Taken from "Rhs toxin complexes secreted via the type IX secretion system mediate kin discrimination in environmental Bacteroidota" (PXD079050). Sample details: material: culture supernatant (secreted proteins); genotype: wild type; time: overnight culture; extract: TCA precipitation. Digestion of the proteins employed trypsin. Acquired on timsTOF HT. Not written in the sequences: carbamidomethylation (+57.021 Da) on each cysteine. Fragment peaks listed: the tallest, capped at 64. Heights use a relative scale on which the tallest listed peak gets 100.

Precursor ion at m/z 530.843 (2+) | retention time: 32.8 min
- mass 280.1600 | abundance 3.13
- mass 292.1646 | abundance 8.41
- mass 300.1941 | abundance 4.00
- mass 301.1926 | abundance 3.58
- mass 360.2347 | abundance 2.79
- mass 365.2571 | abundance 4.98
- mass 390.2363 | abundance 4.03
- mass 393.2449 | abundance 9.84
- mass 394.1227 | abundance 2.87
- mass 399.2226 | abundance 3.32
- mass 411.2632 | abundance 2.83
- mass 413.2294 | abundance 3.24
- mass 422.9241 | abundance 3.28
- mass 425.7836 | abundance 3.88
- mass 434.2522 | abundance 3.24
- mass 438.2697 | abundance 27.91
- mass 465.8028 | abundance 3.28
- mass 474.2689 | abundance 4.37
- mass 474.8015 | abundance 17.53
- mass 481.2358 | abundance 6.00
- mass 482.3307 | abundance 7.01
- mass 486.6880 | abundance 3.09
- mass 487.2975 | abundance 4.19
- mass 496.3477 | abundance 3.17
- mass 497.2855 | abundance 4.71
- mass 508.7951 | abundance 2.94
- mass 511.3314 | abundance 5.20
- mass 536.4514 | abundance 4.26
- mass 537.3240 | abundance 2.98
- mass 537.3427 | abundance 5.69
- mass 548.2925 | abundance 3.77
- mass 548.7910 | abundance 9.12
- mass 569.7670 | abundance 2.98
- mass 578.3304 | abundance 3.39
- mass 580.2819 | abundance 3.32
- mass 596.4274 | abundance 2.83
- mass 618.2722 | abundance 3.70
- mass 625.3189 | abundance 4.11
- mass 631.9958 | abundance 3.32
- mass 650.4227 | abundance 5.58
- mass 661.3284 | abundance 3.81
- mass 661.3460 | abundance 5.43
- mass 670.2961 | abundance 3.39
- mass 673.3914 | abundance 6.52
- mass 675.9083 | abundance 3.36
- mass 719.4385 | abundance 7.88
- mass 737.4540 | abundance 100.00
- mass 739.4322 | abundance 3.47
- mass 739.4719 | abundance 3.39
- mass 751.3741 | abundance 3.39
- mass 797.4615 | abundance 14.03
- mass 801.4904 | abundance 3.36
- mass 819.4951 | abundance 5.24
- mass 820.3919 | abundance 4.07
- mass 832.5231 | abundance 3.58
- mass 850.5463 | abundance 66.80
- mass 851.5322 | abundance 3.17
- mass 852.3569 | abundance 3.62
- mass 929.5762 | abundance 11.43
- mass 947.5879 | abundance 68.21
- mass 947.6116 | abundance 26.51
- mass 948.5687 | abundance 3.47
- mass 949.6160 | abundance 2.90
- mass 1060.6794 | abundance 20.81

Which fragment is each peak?
438.2697 [y3 +YKK], 537.3427 [y4 +V], 650.4227 [y5 +I], 737.4540 [y6 +S], 850.5463 [y7 +I], 947.5879 [y8 +P], 411.2632 [b4], 719.4385 [y6-H2O], 832.5231 [y7-H2O], 929.5762 [y8-H2O], 393.2449 [b4-H2O], 1060.6794 [precursor], 292.1646 [internal YK], 300.1941 [internal SIV], 673.3914 [internal PISIVY]

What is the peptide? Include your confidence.
IPISIVYKK (prob. 99%)